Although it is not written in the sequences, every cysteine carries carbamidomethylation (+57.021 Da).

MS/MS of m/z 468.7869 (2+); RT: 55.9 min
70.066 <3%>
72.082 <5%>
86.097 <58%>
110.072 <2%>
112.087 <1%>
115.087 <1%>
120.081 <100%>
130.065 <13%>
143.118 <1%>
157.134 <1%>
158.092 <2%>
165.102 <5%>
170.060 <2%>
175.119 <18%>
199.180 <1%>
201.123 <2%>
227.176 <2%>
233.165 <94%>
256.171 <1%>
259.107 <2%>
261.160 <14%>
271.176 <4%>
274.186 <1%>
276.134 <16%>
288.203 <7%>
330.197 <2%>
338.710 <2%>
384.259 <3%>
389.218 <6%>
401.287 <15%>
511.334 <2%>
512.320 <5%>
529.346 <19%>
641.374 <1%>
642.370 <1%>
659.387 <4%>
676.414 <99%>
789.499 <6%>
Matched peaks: 175.119 (y1) | 288.203 (y2) | 401.287 (y3) | 529.346 (y4) | 676.414 (y5) | 338.710 (y5^2+) | 789.499 (y6) | 261.160 (b2) | 158.092 (y1-NH3) | 271.176 (y2-NH3) | 384.259 (y3-NH3) | 511.334 (y4-H2O) | 512.320 (y4-NH3) | 659.387 (y5-NH3) | 330.197 (y5-NH3^2+) | 233.165 (a2) | 199.180 (int. IL-CO) | 227.176 (int. IL) | 276.134 (int. FQ) | 389.218 (int. IFQ) | 86.097 (immonium L/I) | 112.087 (immonium R-NH3) | 120.081 (immonium F)
Peptide call: FIFQILR
Probability: 99%
Elemental formula: C47H73N11O9 | Calculated monoisotopic mass: 935.5593 Da | Mass error: -0.0 ppm | Bond coverage: 6 of 6 | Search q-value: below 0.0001 | Order not shown by the fragments: none

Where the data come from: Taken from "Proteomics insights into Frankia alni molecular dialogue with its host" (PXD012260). Species: Frankia alni ACN14a. Recorded for this sample: strain: ACN14a. Protein cleavage by trypsin. MS/MS acquired on Q Exactive.